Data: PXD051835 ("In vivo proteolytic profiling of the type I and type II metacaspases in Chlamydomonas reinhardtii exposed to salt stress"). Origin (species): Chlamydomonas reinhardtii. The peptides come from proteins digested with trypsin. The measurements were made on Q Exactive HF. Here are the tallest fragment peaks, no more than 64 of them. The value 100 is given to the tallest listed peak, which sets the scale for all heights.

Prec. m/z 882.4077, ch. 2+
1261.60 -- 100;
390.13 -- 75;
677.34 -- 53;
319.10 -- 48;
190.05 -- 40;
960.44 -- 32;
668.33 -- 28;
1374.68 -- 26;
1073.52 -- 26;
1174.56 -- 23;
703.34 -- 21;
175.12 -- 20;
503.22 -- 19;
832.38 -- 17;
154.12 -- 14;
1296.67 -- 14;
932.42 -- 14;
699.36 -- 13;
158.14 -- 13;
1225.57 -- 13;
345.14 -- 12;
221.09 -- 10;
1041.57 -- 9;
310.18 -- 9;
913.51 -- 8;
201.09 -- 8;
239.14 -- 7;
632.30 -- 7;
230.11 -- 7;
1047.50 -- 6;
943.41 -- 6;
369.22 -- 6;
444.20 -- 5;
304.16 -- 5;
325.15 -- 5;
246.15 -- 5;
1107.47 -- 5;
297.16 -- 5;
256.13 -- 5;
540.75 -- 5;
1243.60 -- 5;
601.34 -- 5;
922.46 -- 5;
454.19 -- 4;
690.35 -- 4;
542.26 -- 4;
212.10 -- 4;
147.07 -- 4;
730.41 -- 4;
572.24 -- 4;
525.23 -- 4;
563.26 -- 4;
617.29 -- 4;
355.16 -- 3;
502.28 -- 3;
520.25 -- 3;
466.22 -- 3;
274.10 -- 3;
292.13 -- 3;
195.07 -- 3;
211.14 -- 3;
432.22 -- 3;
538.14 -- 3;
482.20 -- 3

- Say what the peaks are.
  * 175.12 = y1+
* 190.05 = b1+
* 201.09 = EA internal
* 304.16 = y2+
* 319.10 = b2+
* 390.13 = b3+
* 432.22 = y3+
* 503.22 = b4+
* 572.24 = b5-H2O+
* 632.30 = y5+
* 703.34 = y6+
* 832.38 = y7+
* 943.41 = y8-NH3+
* 960.44 = y8+
* 1073.52 = y9+
* 1174.56 = y10+
* 1243.60 = y11-H2O+
* 1261.60 = y11+
* 1374.68 = y12+

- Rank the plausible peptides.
  [Acetyl]-M[Oxidation]EAISTLQEAEAQER
Probability correct: 0.99
Lower-ranked matches: n/a

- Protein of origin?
  Uncharacterized protein (CHLRE_12g511300v5, A0A2K3D2J5), residues 1 to 15.